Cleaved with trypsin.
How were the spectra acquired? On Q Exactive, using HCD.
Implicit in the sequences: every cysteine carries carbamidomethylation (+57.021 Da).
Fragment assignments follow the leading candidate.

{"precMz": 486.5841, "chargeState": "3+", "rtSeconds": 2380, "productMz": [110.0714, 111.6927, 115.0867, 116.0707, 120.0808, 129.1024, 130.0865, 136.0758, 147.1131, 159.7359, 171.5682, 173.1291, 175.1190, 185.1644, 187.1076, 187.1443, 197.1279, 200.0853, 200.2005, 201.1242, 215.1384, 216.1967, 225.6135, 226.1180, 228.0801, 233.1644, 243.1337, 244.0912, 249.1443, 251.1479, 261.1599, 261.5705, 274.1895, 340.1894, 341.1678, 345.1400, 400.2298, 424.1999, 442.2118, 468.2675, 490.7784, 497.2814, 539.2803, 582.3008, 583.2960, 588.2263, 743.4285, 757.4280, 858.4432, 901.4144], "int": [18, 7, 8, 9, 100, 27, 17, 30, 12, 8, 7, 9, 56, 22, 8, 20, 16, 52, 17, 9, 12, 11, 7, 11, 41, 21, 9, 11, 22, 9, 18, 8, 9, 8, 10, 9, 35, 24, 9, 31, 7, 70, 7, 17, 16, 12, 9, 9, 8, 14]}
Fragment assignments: 175.12 is y1, 400.23 is y4, 497.28 is y5, 249.14 is y5(2+), 757.43 is y7, 244.09 is b2, 345.14 is b3, 588.23 is b5, 226.12 is internal PGA, 120.08 is immonium F
Candidate peptides: {"NETNELFIPPGAR": "very strong"}
Precursor mass error: -0.4 ppm | Neutral mass: 1456.730 Da | Residues the ladder does not order: N1-E2, N4-E5, F7-I8, P10-A12